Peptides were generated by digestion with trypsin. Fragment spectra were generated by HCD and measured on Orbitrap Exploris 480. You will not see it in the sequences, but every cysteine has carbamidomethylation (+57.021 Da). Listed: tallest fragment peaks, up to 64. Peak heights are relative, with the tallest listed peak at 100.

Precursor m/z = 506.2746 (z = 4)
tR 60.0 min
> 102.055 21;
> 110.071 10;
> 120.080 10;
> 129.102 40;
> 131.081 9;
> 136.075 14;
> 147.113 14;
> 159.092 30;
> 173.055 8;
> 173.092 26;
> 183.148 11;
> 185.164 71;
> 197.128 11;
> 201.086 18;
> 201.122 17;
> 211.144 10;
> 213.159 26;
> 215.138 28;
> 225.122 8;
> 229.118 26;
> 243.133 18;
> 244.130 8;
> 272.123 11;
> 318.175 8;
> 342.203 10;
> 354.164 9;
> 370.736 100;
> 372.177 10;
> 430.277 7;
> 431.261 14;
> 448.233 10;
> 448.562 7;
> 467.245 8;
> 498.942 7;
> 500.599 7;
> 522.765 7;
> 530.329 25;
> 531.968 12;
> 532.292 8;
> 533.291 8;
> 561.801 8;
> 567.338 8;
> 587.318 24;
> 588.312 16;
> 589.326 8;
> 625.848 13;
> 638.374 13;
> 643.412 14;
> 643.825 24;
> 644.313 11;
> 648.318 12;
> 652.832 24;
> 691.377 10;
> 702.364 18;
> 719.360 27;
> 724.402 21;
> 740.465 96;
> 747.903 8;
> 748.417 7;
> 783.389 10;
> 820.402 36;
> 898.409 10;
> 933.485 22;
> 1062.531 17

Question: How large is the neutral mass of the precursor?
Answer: A neutral mass of 2021.069 Da follows from (m/z − 1.00728) × 4.

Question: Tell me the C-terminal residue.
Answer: Arginine, written R.

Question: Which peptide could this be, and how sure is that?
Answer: AEEVVLMKGNEAIAHAAIR (almost certain)

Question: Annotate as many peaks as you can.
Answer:
y4 430.277
y5 567.338
y6 638.374
y10^2+ 533.291
y11^2+ 561.801
y12^2+ 625.848
y13^2+ 691.377
y14^2+ 747.903
y14^3+ 498.942
y15^3+ 531.968
b2 201.086
b14-H2O^2+ 719.360
a2 173.092
immonium E 102.055
immonium H 110.071
Probably co-isolated: IVELELTADEKEK, charge 3, m/z 506.27; its peaks: y1 147.113, b2 213.159, b3 342.203, y5 648.318, y7 820.402, y8 933.485, y9 1062.531